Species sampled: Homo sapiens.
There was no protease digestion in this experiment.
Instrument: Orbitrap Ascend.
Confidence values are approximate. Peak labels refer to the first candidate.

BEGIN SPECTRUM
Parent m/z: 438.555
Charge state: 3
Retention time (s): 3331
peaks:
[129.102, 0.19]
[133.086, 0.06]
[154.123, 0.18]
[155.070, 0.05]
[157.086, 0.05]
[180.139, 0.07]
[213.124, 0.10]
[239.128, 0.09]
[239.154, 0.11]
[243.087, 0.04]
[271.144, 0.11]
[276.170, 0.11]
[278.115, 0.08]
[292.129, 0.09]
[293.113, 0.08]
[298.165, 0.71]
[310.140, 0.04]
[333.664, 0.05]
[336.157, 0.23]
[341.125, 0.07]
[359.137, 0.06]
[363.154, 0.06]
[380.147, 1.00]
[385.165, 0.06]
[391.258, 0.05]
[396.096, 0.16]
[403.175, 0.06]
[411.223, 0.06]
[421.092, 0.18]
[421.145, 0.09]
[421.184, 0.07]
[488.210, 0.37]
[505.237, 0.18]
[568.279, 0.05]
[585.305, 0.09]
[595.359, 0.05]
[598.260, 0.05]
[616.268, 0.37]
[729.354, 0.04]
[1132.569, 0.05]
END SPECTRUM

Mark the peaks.
310.140 -> y2; 585.305 -> y4; 488.210 -> b4; 616.268 -> b5; 729.354 -> b6; 1132.569 -> b9; 292.129 -> y2-18; 293.113 -> y2-17; 568.279 -> y4-17; 598.260 -> b5-18

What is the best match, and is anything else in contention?
#1 RESDQLFKQY (0.99)

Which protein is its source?
Tetratricopeptide repeat protein 39C (TTC39C, Q8N584), residues 46 to 55.